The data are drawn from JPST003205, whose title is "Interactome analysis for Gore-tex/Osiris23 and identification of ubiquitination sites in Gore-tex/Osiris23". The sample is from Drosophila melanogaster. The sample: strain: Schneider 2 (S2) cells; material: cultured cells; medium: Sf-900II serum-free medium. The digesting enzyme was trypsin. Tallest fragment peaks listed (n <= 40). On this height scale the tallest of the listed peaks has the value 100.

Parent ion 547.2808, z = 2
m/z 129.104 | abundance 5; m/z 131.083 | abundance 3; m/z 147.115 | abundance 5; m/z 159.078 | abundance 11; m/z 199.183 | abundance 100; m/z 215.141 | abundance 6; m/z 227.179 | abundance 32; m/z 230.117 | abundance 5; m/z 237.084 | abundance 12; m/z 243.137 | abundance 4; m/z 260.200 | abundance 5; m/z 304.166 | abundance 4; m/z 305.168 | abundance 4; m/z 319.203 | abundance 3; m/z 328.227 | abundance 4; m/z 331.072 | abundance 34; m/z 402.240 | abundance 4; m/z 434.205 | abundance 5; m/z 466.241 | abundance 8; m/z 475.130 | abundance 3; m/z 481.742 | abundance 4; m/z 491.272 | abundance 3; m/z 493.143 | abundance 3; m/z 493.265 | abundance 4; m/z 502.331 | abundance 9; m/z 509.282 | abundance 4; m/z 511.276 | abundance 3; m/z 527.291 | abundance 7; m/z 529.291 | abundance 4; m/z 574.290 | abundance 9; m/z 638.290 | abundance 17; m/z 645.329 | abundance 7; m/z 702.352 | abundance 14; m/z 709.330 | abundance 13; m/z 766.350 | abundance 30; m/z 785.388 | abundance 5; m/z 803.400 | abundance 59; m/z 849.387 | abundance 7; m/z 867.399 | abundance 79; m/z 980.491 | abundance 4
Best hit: LITGAGDM[Oxidation]TAK
Reliability: secure, 99%
Modified residues: oxidation on M8
Elemental formula: C45H80N12O17S
Monoisotopic mass: 1092.5485 Da
Precursor mass error: -1.3 ppm
Backbone bonds with an ion: 8 of 10
From protein: Eukaryotic translation initiation factor 3 subunit I (eIF3i, O02195)
Taxon: Drosophila melanogaster
Neutral mass: 1092.547 Da
Residues whose order the peaks leave open: G6-D7, T9-A10
Identified fragments:
m/z 129.104 | abundance 5 | label y1-H2O; m/z 131.083 | abundance 3 | label int TG-CO; m/z 147.115 | abundance 5 | label y1; m/z 159.078 | abundance 11 | label int TG; m/z 199.183 | abundance 100 | label a2; m/z 215.141 | abundance 6 | label int IT; m/z 227.179 | abundance 32 | label b2; m/z 230.117 | abundance 5 | label int TGA; m/z 237.084 | abundance 12 | label unassigned; m/z 243.137 | abundance 4 | label unassigned; m/z 260.200 | abundance 5 | label unassigned; m/z 304.166 | abundance 4 | label unassigned; m/z 305.168 | abundance 4 | label unassigned; m/z 319.203 | abundance 3 | label y3; m/z 328.227 | abundance 4 | label b3; m/z 331.072 | abundance 34 | label unassigned; m/z 402.240 | abundance 4 | label y4-CH4SO; m/z 434.205 | abundance 5 | label y9(2+); m/z 466.241 | abundance 8 | label y4; m/z 475.130 | abundance 3 | label unassigned; m/z 481.742 | abundance 4 | label y10-H2O(2+); m/z 491.272 | abundance 3 | label unassigned; m/z 493.143 | abundance 3 | label unassigned; m/z 493.265 | abundance 4 | label unassigned; m/z 502.331 | abundance 9 | label unassigned; m/z 509.282 | abundance 4 | label unassigned; m/z 511.276 | abundance 3 | label unassigned; m/z 527.291 | abundance 7 | label unassigned; m/z 529.291 | abundance 4 | label unassigned; m/z 574.290 | abundance 9 | label y6-CH4SO; m/z 638.290 | abundance 17 | label y6; m/z 645.329 | abundance 7 | label y7-CH4SO; m/z 702.352 | abundance 14 | label y8-CH4SO; m/z 709.330 | abundance 13 | label y7; m/z 766.350 | abundance 30 | label y8; m/z 785.388 | abundance 5 | label unassigned; m/z 803.400 | abundance 59 | label y9-CH4SO; m/z 849.387 | abundance 7 | label y9-H2O; m/z 867.399 | abundance 79 | label y9; m/z 980.491 | abundance 4 | label y10